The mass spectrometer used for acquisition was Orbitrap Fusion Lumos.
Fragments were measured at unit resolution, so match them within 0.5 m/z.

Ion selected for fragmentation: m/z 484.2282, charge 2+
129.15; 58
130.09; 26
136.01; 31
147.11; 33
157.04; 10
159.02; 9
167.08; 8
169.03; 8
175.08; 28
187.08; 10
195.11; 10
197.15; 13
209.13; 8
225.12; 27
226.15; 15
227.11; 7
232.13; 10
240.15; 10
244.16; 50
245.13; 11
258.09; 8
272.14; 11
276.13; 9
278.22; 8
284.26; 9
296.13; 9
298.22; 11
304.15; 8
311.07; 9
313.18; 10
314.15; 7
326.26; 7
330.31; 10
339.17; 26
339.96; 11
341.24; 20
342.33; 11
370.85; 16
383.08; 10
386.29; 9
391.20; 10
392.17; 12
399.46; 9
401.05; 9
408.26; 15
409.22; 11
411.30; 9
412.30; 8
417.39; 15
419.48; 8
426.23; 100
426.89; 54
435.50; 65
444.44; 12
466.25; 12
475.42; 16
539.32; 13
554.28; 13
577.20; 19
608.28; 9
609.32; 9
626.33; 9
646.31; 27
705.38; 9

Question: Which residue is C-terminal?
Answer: Lysine, written K.

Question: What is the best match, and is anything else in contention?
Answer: KDAES[Phospho]LPK, near certain, 99%

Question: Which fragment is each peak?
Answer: 129.15 = y1-18, 147.11 = y1, 244.16 = y2 or b2, 278.22 = y5-98^2, 298.22 = b3-17, 426.23 = y4-98 or b4-18, 435.50 = precursor-98^2, 475.42 = precursor-18^2, 626.33 = b6-98 or y6-98

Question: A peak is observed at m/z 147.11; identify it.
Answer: For m/z 147.11, the assignment is y1: the last residue (K), charge 1+.

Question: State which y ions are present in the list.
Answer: y1.